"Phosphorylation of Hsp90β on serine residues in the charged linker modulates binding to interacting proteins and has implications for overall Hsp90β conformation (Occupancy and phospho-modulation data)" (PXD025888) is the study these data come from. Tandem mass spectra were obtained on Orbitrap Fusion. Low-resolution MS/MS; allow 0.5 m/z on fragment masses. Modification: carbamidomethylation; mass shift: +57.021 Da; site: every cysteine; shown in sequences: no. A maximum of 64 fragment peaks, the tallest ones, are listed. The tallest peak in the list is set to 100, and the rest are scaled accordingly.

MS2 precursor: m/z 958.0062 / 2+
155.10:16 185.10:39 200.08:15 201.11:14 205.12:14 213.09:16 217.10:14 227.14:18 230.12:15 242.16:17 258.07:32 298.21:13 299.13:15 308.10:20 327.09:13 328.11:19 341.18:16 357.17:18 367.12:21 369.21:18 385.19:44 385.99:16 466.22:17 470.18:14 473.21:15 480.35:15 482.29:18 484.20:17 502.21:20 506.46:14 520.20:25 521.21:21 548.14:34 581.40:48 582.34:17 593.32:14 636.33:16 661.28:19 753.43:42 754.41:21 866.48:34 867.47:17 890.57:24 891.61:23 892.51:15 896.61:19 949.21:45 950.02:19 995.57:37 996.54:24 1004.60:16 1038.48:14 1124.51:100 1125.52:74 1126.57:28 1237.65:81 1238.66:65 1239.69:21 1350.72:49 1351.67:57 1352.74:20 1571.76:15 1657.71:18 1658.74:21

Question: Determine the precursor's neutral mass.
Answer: 1913.998 Da [(m/z − 1.00728) × 2].

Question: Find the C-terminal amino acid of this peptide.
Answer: Arginine, R.

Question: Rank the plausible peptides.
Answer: QESGYLIEEIGDVLLAR[Label:13C(6)15N(4)]
Confidence: very high, 99%

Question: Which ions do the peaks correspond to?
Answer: y1 at 185.10; a2 at 230.12; b2 at 258.07; b3-H2O at 327.09; b3-NH3 at 328.11; y3 at 369.21; b4-NH3 at 385.19; y4 at 482.29; b5-NH3 at 548.14; y5 at 581.40; y5 iso1 at 582.34; b6-NH3 at 661.28; y7 at 753.43; y7 iso1 at 754.41; y8 at 866.48; y8 iso1 at 867.47; precursor-H2O^2+ at 949.21; y9 at 995.57; y9 iso1 at 996.54; y10 at 1124.51; y10 iso1 at 1125.52; y11 at 1237.65; y11 iso1 at 1238.66; y12 at 1350.72

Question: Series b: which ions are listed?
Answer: b2.

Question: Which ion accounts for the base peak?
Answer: The ion y10 accounts for m/z 1124.51: the last 10 residues (EEIGDVLLAR), charge 1+.